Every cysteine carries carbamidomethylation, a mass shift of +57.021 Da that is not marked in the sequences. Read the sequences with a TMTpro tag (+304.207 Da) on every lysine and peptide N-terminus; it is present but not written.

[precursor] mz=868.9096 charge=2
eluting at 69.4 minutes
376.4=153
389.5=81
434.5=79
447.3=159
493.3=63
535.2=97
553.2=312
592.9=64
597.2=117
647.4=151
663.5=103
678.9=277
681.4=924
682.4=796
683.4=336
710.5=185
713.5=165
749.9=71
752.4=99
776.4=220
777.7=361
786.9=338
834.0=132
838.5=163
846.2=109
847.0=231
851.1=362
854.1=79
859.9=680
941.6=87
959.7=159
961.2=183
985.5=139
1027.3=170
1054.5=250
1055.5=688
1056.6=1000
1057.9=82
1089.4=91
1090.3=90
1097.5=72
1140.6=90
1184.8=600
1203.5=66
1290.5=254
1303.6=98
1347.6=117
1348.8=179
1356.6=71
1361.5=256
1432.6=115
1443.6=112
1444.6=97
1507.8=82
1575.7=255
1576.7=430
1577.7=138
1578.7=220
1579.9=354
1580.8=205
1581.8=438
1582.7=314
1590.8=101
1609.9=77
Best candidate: EYLQM[+15.9949]AQN[+0.9840]GSFQ (good, 95%)
Mods: oxidation on M5 and deamidation on N8 | Error: -0.1 ppm | Cleavages seen: 10 of 11 | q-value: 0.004 | From protein: Cysteine--tRNA ligase, cytoplasmic (CARS1, P49589) | Protein positions: 737-748 | Organism: Homo sapiens | Order taken from the database: N8-G9
Assignments: 434.5 (b(1)+), 535.2 (y(5)-H2O+), 553.2 (y(5)+), 681.4 (y(6)+), 710.5 (b(3)+), 752.4 (y(7)+), 838.5 (b(4)+), 859.9 (precursor-H2O++), 985.5 (b(5)+), 1027.3 (y(9)+), 1056.6 (b(6)+), 1140.6 (y(10)+), 1184.8 (b(7)+), 1303.6 (y(11)+), 1356.6 (b(9)+), 1443.6 (b(10)+), 1444.6 (b(10)+ M+1), 1590.8 (b(11)+)

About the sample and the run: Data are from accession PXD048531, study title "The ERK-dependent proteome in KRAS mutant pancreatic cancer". Taxon: Homo sapiens. Sample conditions: material: cultured cells; health: pancreatic ductal adenocarcinoma (KRAS mutant); extract: total peptides (global proteome); multiplexed conditions: SCH772984 1 uM vs vehicle (DMSO), 1 h and 24 h; fraction: 8. Proteins were subjected to digestion with trypsin. Mass spectrometer: Orbitrap Fusion Lumos. Fragmentation method: CID. Expect fragment mass errors of up to 0.5 m/z.